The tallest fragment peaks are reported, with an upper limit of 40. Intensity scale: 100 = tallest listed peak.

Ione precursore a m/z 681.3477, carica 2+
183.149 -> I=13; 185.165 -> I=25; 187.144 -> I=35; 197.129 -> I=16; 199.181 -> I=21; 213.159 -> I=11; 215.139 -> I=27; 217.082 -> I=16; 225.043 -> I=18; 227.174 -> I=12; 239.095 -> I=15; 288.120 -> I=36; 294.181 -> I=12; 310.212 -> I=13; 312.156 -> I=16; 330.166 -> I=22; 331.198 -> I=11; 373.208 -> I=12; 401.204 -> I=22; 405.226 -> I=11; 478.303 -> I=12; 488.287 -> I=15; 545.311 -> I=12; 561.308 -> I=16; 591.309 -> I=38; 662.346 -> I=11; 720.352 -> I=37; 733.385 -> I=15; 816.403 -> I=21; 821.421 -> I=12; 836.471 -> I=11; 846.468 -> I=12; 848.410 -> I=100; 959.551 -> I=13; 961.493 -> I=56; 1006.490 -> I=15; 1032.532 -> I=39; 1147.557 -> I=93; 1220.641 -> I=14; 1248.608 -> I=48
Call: ITDAIQEWVMR
Confidence in the match: high
PTMs: none
Formula: C60H96N16O18S
Species: Homo sapiens
Observed mass: 1360.681 Da
Fragment assignments:
ion	m/z
y6	848.410
y9	1147.557
y7	961.493
y10	1248.608
y8	1032.532
y4	591.309
y5	720.352
int TDA	288.120
a2	187.144
b2	215.139
b3	330.166
b4	401.204
b2-H2O	197.129
int TD	217.082
b3-H2O	312.156
a4	373.208
y3	405.226

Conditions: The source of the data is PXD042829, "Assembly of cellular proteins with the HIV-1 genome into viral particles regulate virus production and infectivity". The sample analysed here came from Homo sapiens. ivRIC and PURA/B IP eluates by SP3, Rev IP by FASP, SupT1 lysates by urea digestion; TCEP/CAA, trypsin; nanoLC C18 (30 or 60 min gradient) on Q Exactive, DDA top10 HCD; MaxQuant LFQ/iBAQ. The sample: strain: SupT1; material: whole-cell lysate; dataset: whole-cell proteome. The digesting enzyme was trypsin. Instrument | Q Exactive. Note that fragments of known charge are reported as if singly charged.